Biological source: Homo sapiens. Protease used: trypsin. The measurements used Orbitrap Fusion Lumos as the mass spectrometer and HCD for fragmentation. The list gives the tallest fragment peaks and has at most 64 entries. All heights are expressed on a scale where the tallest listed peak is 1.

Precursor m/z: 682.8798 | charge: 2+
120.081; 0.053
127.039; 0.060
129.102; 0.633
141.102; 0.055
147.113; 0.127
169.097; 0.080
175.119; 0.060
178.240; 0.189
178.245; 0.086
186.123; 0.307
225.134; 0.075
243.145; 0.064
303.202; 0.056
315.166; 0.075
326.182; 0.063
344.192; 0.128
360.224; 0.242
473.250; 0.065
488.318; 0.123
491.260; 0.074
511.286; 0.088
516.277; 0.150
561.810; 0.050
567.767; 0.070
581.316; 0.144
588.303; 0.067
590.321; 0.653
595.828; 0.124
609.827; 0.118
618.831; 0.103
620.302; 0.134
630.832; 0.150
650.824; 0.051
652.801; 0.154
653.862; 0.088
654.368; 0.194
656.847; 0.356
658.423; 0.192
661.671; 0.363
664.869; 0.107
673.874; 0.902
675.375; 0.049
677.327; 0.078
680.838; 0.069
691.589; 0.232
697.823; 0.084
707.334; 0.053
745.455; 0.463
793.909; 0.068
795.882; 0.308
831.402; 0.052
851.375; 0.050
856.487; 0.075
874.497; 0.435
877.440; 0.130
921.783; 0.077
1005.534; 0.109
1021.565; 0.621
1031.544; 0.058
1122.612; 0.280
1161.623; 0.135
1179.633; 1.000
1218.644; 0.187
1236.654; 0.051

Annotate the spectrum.
120.081 is imm(F); 129.102 is y1-H2O; 147.113 is y1; 169.097 is b2-NH3; 186.123 is b2; 225.134 is b3-H2O; 243.145 is b3; 303.202 is y3; 326.182 is b4-H2O; 344.192 is b4; 360.224 is y4; 473.250 is b5-H2O; 488.318 is y5; 491.260 is b5; 511.286 is y10^2+; 561.810 is y11^2+; 581.316 is y12-H2O^2+; 590.321 is y12^2+; 609.827 is b13^2+; 620.302 is b6; 654.368 is y13^2+; 658.423 is y7; 673.874 is precursor-H2O^2+; 707.334 is b7; 745.455 is y8; 856.487 is y9-H2O; 874.497 is y9; 877.440 is b9; 1005.534 is b10; 1021.565 is y10; 1122.612 is y11; 1161.623 is y12-H2O; 1179.633 is y12; 1218.644 is b13

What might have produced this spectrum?
1. GKGTFESGLKGGVK [99%]

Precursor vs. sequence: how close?
Error -0.7 ppm vs. calculated m/z 682.8803.

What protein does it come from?
Succinate--CoA ligase [ADP-forming] subunit beta, mitochondrial (SUCLA2, Q9P2R7), residues 107 to 120.